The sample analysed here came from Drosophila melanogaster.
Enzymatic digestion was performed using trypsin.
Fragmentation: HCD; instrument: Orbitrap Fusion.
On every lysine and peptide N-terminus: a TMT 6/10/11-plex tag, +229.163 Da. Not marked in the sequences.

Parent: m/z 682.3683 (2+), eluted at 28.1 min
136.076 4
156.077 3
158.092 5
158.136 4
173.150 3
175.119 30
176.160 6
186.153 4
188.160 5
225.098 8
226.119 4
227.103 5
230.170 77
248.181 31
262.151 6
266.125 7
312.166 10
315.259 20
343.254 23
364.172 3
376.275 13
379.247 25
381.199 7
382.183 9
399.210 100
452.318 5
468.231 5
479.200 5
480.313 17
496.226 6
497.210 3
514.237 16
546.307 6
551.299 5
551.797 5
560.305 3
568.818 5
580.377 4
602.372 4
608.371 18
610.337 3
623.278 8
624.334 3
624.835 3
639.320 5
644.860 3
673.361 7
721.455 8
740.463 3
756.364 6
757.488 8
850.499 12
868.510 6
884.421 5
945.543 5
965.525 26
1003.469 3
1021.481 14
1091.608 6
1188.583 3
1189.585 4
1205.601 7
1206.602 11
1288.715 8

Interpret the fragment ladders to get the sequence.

The neutral mass is 1362.722 Da for the 2+ precursor at m/z 682.3683.

y ladder as read from the C-terminus, with water plus a proton (19.018) as the base:
y1 175.119: +156.101 = R
y2 262.151: +87.032 = S
y3 399.210: +137.059 = H
y4 514.237: +115.027 = D
y6 756.364: +242.127 = maybe E + L/I; order not shown
y7 884.421: +128.057 = Q
y8 1021.481: +137.060 = H
MH+ - last y ion: 342.25 = L/I with the terminal +229.16

b-ion series, N-terminus onward, starting at 1.007 (a proton):
b1 343.254: +342.247 = L/I with the terminal +229.16
b2 480.313: +137.059 = H
b3 608.371: +128.058 = Q
b4 721.455: +113.084 = L/I
b5 850.499: +129.044 = E
b6 965.525: +115.026 = D
From the last b ion to the whole peptide (MH+, less water): 380.19 = unidentified residues

The match is the peptide IHQLEDHSR. Its calculated mass is 1362.721 Da. Caveat: nothing in these steps tells L from I.

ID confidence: almost certain, 99%
Assigned peaks: 158.092 = y1-NH3, 175.119 = y1, 225.098 = int. HS, 230.170 = cleaved tag, 262.151 = y2, 266.125 = int. HQ, 315.259 = a1, 343.254 = b1, 381.199 = y3-H2O, 382.183 = y3-NH3, 399.210 = y3, 452.318 = a2, 480.313 = b2, 496.226 = y4-H2O, 497.210 = y4-NH3, 514.237 = y4, 551.797 = b7++, 580.377 = a3, 608.371 = b3, 673.361 = precursor-H2O++, 721.455 = b4, 756.364 = y6, 850.499 = b5, 884.421 = y7, 965.525 = b6, 1003.469 = y8-H2O, 1021.481 = y8